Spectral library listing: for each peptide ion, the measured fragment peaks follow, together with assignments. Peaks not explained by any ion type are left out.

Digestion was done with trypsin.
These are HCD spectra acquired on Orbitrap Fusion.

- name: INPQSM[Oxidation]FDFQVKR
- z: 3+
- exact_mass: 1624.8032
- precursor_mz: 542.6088
ion 175.119: 37 y_1
ion 211.108: 48 b_2-NH3
ion 339.208: 49 y_5 2+
ion 466.901: 61 y_11 3+
ion 530.343: 55 y_4
ion 587.293: 50 y_9 2+
ion 667.847: 43 y_11-CH4SO 2+
ion 677.412: 100 y_5
ion 699.849: 92 y_11 2+
ion 939.503: 38 y_7
ion 1109.573: 84 y_9-CH4SO
ion 1173.584: 72 y_9
How sure: firm, 99%

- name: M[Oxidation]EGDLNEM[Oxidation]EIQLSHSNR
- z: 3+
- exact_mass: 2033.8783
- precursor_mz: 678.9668
ion 259.075: 28 b_2-H2O
ion 277.084: 19 b_2
ion 289.161: 16 y_2
ion 376.194: 25 y_3
ion 385.138: 20 b_4-CH4SO
ion 449.134: 26 b_4
ion 513.253: 49 y_4
ion 600.286: 93 y_5
ion 713.368: 72 y_6
ion 841.428: 100 y_7
ion 879.908: 30 y_15 2+
ion 954.517: 32 y_8
ion 1083.553: 28 y_9
How sure: firm, 99%

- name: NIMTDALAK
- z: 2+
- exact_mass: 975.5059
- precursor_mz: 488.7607
ion 104.053: 4 imm M
ion 129.102: 6 y_1-H2O
ion 130.086: 3 y_1-NH3
ion 147.113: 9 y_1
ion 185.129: 3 internal AL
ion 200.139: 100 a_2
ion 201.123: 2 y_2-NH3
ion 217.082: 3 internal TD
ion 218.150: 14 y_2
ion 228.135: 11 b_2
ion 233.095: 2 internal MT
ion 288.120: 7 internal TDA
ion 300.155: 3 internal DAL
ion 331.234: 10 y_3
ion 348.123: 13 internal MTD
ion 401.203: 6 internal TDAL
ion 402.272: 10 y_4
ion 419.160: 17 internal MTDA
ion 517.299: 7 y_5
ion 618.346: 20 y_6
ion 749.388: 37 y_7
How sure: firm, 99%